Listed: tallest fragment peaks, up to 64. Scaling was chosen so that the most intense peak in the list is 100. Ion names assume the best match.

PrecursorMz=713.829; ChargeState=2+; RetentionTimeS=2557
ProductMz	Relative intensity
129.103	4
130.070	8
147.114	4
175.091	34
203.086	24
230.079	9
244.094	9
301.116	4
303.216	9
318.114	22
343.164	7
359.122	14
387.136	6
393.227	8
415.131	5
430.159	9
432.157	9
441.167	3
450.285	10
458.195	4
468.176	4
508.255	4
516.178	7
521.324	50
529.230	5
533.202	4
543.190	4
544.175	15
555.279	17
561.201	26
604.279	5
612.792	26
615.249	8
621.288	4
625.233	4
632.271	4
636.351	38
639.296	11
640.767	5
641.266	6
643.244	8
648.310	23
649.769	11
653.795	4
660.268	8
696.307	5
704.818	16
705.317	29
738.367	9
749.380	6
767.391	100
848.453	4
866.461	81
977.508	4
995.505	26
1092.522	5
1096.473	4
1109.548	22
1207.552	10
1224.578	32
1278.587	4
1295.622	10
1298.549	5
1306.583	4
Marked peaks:
mz,ion
129.103,y1-H2O
147.114,y1
175.091,a2
203.086,b2
230.079,internal-DN
244.094,internal-NE
301.116,internal-ADN
303.216,y2
318.114,b3
343.164,internal-NEV
359.122,internal-DNE
415.131,b4-NH3
430.159,internal-ADNE
432.157,b4
450.285,y3
458.195,internal-DNEV
521.324,y4
533.202,a5
543.190,b5-H2O
544.175,b5-NH3
555.279,y9++
561.201,b5
604.279,y10-NH3++
612.792,y10++
632.271,b11-NH3++
636.351,y5
643.244,b6-NH3
648.310,y11++
660.268,b6
705.317,precursor-NH3++
749.380,y6-H2O
767.391,y6
848.453,y7-H2O
866.461,y7
995.505,y8
1092.522,y9-NH3
1109.548,y9
1207.552,y10-NH3
1224.578,y10
1278.587,y11-NH3
1295.622,y11
Rank 1: MADNEVMDAFRK (prob. 99%)
Formula: C59H95N17O20S2
Explained intensity: 84%
From protein: Transcriptional adapter 3 (TADA3, O75528)
Location: 386-397
Species: Homo sapiens
Neutral mass: 1425.643 Da

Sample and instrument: Sample source (organism): Homo sapiens. The peptides come from proteins digested with trypsin. The fragments were produced by HCD.